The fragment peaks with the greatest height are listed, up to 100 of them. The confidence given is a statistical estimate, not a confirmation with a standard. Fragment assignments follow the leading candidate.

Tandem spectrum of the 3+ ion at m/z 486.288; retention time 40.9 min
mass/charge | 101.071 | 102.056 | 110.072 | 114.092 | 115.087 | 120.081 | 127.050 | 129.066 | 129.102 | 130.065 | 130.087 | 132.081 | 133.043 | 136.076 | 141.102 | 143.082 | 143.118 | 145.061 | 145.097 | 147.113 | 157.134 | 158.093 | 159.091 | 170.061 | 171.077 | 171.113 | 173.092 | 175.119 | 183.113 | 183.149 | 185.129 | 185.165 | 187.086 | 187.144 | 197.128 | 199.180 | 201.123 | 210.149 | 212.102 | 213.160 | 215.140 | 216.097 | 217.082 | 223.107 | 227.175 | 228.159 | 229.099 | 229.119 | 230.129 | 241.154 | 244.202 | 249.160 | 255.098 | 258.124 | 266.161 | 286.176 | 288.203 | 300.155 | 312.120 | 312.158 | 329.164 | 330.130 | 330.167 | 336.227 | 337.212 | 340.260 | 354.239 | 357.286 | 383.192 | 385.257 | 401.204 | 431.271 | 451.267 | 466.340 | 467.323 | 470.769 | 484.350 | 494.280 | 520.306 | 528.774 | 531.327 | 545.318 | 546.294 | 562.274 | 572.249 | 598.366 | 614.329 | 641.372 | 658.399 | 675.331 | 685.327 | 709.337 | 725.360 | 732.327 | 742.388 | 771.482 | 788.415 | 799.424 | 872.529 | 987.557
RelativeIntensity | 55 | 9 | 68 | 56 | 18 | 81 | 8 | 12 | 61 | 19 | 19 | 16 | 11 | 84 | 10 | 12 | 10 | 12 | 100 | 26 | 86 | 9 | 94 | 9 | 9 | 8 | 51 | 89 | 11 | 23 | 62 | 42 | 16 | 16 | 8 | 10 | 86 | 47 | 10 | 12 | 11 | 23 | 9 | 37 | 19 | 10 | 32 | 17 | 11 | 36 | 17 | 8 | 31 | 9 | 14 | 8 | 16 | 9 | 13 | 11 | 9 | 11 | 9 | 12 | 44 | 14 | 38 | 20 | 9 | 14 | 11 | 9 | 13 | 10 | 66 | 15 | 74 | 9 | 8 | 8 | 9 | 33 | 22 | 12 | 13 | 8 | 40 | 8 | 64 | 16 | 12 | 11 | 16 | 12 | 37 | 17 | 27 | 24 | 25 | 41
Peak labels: 101.07 [imm. Q], 145.10 [a2+], 158.09 [y1-NH3+], 173.09 [b2+], 175.12 [y1+], 286.18 [b3+], 431.27 [y3+], 494.28 [y8++], 545.32 [y4+], 641.37 [y5-NH3+], 658.40 [y5+], 771.48 [y6+], 872.53 [y7+], 987.56 [y8+]
Best match: TAIAIDTIINQKR - very high
Modifications: none
Molecular formula: C63H113N19O20
Theoretical neutral mass: 1455.8409 Da
Intensity explained: 20%
Cleavages seen: 9 of 12
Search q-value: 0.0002
Protein: ATP synthase subunit alpha (RRG08_020057, A0AAE1E8G9)
Protein positions: 220-232

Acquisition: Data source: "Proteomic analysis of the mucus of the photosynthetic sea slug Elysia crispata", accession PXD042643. Species of origin: Elysia crispata. Sample details: material: mucus; time: adult. The digestion used trypsin. Acquisition: HCD on Q Exactive.